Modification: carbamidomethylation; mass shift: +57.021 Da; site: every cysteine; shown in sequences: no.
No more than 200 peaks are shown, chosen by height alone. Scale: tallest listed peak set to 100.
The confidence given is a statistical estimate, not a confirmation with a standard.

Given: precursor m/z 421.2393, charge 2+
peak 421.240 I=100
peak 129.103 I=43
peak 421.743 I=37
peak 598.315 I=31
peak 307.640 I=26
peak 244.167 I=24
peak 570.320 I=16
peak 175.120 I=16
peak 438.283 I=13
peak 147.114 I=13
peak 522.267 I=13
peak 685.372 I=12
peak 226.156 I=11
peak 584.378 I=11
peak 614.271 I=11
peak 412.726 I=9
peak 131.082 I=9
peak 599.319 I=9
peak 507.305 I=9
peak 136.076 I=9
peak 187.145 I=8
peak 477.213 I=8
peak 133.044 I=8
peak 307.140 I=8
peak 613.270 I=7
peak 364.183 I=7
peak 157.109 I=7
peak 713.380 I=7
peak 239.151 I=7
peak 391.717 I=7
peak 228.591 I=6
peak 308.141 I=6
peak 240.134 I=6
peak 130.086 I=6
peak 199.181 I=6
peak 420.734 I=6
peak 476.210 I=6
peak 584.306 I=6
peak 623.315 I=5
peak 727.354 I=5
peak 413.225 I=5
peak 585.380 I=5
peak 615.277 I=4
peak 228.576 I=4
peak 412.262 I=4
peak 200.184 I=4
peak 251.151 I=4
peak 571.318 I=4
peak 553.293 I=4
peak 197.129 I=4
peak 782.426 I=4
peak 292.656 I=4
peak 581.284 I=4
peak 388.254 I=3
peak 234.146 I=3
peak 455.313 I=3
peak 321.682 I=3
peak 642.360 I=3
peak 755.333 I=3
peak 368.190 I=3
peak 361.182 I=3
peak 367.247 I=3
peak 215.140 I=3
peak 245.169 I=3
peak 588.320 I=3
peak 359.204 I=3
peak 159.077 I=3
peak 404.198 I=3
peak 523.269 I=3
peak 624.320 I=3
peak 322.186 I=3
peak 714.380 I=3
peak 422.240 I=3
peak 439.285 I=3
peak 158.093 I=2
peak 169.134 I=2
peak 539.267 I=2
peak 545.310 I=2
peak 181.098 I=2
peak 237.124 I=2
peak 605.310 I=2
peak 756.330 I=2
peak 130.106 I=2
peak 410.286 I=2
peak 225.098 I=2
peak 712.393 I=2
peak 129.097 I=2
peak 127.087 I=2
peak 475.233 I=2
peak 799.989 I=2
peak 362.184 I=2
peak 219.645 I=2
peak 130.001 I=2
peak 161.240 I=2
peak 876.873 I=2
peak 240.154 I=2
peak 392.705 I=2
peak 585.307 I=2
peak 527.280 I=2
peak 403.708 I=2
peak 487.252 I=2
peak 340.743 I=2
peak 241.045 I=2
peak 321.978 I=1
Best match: RPIACPK (high)
Modifications: only the fixed ones | Theoretical neutral mass: 840.4640 Da | Cleavages seen: 6 of 6 | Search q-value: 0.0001 | Protein: DNA-binding protein REPIN1 (REPIN1, Q9BWE0) | Protein positions: 143-149 | Taxon: Homo sapiens | Measured neutral mass: 840.464 Da
Matched peaks: 129.103 y_1-H2O | 130.086 y_1-NH3 | 130.106 y_1-H2O M+1 | 133.044 C(cam) immonium | 147.114 y_1 | 219.645 b_4++ | 226.156 y_2-H2O | 244.167 y_2 | 245.169 y_2 M+1 | 367.247 b_3 | 404.198 y_3 | 410.286 a_4 | 412.726 parent-NH3++ | 413.225 parent-NH3++ M+1 | 421.240 parent++ | 421.743 parent++ M+1 | 438.283 b_4 | 439.285 b_4 M+1 | 475.233 y_4 | 539.267 internal PIACP | 570.320 a_5 | 581.284 b_5-NH3 | 588.320 y_5 | 598.315 b_5 | 599.319 b_5 M+1 | 685.372 y_6

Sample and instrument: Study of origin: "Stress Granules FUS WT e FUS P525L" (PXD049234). The sample is from Homo sapiens. Sample conditions: material: stress granule immunoprecipitate; genotype: FUS wild type; treatment: anti-GFP pull-down (GFP-G3BP1); stress: sodium arsenite 0.5 mM. The digestion used trypsin. The fragmentation method was HCD, and the measurements were made on Orbitrap Exploris 480.